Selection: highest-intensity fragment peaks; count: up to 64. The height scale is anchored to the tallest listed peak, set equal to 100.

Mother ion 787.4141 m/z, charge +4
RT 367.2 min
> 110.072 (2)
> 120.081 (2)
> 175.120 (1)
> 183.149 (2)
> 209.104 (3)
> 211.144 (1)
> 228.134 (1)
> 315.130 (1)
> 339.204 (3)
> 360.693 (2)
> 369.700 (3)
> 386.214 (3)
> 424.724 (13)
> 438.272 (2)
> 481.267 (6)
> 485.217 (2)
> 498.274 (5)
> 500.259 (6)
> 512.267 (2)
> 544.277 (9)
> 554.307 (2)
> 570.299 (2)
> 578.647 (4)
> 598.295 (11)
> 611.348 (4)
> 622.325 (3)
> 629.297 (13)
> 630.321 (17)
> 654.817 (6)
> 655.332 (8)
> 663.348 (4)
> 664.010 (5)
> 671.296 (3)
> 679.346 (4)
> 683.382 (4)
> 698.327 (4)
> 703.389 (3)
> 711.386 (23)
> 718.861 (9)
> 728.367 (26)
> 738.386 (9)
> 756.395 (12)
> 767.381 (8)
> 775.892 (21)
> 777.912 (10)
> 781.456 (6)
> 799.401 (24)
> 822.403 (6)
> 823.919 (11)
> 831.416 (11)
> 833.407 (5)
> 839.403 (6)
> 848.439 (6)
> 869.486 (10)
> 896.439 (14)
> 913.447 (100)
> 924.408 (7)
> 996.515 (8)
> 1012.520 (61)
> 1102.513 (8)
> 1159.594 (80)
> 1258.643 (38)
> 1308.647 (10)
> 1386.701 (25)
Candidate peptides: {"HAFEIIHLMTDKNPIQVFVNAVENGGPR": "99%"}
PTMs: none | Chemical formula: C141H220N40O40S | Calculated monoisotopic mass: 3145.6131 Da | Mass error: +4.5 ppm | Intensity explained: 76% | Cleavages seen: 20 of 27 | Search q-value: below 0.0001 | Source protein: 40S ribosomal protein S5, putative (BN1205_102420, B9PPE8) | Residues: 83-110 | Species: Toxoplasma gondii | Residues whose order the peaks leave open: H1-A2, F3-E4, M9-D11, P14-I15, G25-P27
Annotated peaks:
| m/z | ion |
|---|---|
| 110.072 | imm(H) |
| 120.081 | imm(F) |
| 175.120 | y1 |
| 183.149 | internal-PI-CO |
| 209.104 | b2 |
| 211.144 | internal-PI |
| 228.134 | internal-QV |
| 339.204 | internal-PIQ |
| 386.214 | y4 |
| 424.724 | b7^2 |
| 438.272 | internal-PIQV |
| 481.267 | b8^2 |
| 485.217 | b4 |
| 500.259 | y5 |
| 570.299 | a5 |
| 598.295 | b5 |
| 629.297 | y6 |
| 630.321 | b16^3 |
| 654.817 | b11^2 |
| 663.348 | b17^3 |
| 683.382 | a6 |
| 711.386 | b6 |
| 718.861 | b12^2 |
| 728.367 | y7 |
| 767.381 | b13-NH3^2 |
| 775.892 | b13^2 |
| 799.401 | y8 |
| 848.439 | b7 |
| 896.439 | y9-NH3 |
| 913.447 | y9 |
| 1012.520 | y10 |
| 1159.594 | y11 |
| 1258.643 | y12 |
| 1308.647 | b11 |
| 1386.701 | y13 |

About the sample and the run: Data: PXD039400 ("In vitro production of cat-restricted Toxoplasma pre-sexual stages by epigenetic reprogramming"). Species listed for the study: Homo sapiens and Toxoplasma gondii RH. Conditions of this sample: strain: RH AP2XII-1 mAID / AP2XI-2 mAID; material: infected human foreskin fibroblast cells; genotype: AP2XII-1 and AP2XI-2 conditional double knockdown (auxin-inducible degron); treatment: indole-3-acetic acid (AP2 depletion); time: 48 h; medium: DMEM with 10% fetal bovine serum. Digestion was done with trypsin. The instrument was Q Exactive HF.